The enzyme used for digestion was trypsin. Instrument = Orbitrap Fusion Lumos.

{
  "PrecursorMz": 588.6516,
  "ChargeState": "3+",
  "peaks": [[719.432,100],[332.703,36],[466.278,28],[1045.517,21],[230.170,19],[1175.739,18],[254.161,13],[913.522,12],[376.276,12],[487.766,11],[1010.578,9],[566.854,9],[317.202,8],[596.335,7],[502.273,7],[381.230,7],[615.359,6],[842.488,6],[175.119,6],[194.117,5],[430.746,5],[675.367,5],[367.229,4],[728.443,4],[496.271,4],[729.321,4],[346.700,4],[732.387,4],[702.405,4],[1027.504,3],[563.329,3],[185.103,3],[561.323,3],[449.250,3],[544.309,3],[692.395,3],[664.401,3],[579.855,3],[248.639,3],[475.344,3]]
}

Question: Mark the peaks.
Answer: y1 +R = 175.119; y4 +PPP = 466.278; y6 +PR = 719.432; b1 +(tmt)-S = 317.202; b3 +PF = 561.323; b4 +N = 675.367; b5 +G = 732.387; b8 +PTD = 1045.517; y2-18 = 254.161; y4-17 = 449.250; y6-17 = 702.405; b8-18 = 1027.504; cleaved tag = 230.170

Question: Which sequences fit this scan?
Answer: (tmt)-SPFNGPTDPRPPPR (0.99)

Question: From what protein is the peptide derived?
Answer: RELA proto-onco, NF-kB subunit (RELA, A0A8C0N5N6), residues 316 to 329.

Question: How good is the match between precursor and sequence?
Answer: Error in ppm: +0.7 (calculated m/z 588.6512).

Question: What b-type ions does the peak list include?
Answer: b1, b3, b4, b5 and b8.